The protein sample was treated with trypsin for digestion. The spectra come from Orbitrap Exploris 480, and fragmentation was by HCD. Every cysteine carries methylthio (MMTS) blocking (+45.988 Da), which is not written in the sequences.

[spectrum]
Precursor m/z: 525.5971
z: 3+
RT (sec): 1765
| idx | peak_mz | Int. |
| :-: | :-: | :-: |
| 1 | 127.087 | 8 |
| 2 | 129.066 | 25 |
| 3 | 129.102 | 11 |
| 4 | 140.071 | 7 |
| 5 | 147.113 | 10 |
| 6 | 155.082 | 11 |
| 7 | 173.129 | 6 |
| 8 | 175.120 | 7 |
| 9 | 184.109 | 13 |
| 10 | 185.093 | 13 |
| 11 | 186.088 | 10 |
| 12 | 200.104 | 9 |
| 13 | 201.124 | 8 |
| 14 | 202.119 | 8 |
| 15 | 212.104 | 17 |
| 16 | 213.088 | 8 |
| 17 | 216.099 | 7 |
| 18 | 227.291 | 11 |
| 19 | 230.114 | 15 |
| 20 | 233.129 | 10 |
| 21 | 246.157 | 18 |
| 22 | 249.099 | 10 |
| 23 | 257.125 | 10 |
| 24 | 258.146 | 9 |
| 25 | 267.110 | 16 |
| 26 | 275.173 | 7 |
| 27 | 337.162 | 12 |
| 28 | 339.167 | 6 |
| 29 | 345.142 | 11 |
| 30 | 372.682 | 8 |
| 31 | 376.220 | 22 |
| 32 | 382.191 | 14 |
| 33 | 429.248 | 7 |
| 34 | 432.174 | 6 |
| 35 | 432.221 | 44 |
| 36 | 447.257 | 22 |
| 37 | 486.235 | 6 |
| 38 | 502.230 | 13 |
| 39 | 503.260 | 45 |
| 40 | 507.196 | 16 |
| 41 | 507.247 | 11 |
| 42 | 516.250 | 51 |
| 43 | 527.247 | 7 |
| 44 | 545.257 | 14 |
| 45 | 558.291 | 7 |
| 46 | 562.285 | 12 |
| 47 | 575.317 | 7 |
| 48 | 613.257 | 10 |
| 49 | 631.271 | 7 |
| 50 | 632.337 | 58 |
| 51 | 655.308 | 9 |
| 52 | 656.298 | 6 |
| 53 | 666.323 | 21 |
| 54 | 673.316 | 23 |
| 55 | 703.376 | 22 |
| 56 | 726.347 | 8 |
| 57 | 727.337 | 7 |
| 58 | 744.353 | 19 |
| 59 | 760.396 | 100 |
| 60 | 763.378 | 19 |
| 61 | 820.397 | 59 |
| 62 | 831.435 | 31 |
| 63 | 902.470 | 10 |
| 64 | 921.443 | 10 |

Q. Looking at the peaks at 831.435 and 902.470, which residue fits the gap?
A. Gap 71.035: alanine (A), residue mass 71.037.

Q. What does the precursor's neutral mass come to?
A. 1573.769 Da = 3 × (m/z − 1.00728).

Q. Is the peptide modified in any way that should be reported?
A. Modifications to report: none.

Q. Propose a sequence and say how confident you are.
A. ISQTDQAAGAGQATQK
Probability correct: 99%
Alternatives: none in contention

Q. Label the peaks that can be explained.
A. 147.113 -> y1, 275.173 -> y2, 376.220 -> y3, 447.257 -> y4, 575.317 -> y5, 632.337 -> y6, 703.376 -> y7, 760.396 -> y8, 831.435 -> y9, 902.470 -> y10, 201.124 -> b2, 545.257 -> b5, 673.316 -> b6, 744.353 -> b7, 129.102 -> y1-H2O, 258.146 -> y2-NH3, 429.248 -> y4-H2O, 558.291 -> y5-NH3, 527.247 -> b5-H2O, 655.308 -> b6-H2O, 726.347 -> b7-H2O, 173.129 -> a2, 129.066 -> int(AG), 186.088 -> int(GQ), 200.104 -> int(QA), 202.119 -> int(QT-CO), 212.104 -> int(QT-H2O), 216.099 -> int(SQ), 230.114 -> int(QT), 257.125 -> int(AGQ), 345.142 -> int(QTD), 432.174 -> int(SQTD)